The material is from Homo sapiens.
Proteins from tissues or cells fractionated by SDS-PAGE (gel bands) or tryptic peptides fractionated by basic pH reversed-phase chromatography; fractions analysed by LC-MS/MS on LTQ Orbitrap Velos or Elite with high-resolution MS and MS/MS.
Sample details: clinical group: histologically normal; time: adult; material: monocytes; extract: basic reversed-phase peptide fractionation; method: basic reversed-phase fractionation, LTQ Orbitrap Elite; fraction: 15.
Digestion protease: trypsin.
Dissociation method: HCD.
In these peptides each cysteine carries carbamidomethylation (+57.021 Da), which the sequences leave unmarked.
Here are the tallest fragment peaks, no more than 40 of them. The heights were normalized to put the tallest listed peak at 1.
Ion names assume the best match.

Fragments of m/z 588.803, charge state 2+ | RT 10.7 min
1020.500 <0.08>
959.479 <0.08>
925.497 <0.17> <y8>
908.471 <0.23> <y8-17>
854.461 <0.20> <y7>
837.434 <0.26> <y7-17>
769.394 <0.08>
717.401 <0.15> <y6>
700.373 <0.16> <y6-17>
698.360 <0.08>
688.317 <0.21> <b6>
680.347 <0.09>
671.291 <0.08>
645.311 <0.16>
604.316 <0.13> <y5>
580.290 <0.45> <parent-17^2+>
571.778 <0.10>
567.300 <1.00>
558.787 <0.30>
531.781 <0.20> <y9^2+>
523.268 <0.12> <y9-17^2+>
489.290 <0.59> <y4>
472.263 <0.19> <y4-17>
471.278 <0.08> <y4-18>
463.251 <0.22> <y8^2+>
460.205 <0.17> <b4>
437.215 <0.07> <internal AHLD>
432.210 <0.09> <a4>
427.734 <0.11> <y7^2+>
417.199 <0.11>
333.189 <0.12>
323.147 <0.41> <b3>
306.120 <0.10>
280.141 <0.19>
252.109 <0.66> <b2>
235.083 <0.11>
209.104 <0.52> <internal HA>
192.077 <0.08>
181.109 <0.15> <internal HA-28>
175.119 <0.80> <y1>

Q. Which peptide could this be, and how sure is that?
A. [+43.0058]-AHAHLDTGRR - 99%

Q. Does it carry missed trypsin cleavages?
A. 1 missed, following R9.